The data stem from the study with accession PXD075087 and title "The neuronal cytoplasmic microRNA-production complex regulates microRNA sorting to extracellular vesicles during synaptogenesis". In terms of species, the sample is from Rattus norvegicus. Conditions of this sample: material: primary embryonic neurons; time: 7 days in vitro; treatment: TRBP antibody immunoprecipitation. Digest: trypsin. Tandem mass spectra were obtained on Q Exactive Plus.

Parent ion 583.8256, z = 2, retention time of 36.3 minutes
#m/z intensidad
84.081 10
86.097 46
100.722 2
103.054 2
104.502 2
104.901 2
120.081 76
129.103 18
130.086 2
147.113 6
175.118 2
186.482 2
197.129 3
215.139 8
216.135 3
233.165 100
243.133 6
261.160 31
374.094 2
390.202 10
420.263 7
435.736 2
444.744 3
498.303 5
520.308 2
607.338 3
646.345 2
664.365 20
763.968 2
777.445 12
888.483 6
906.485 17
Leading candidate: FIEIGSGTSKK (confident, 99%)
Modified residues: none | Chemical formula: C52H87N13O17 | Calculated mass: 1165.6343 Da | Precursor mass error: +2.0 ppm | Matched intensity: 92% | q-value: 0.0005 | Source protein: RISC-loading complex subunit TARBP2 (Tarbp2, Q3SWU0) | Position in protein: 200-210 | Species: Rattus norvegicus | Residues the ladder does not order: F1-I2, G7-K10
Annotated peaks: 233.165 a2, 120.081 imm(F), 86.097 imm(L/I), 261.160 b2, 664.365 y7, 129.103 y1-18, 906.485 y9, 777.445 y8, 84.081 imm(K-17), 390.202 b3, 215.139 int(IE-28), 243.133 int(IE), 888.483 y9-18, 147.113 y1, 607.338 y6, 216.135 int(SK), 444.744 y9-18^2, 520.308 y5, 646.345 y7-18, 130.086 y1-17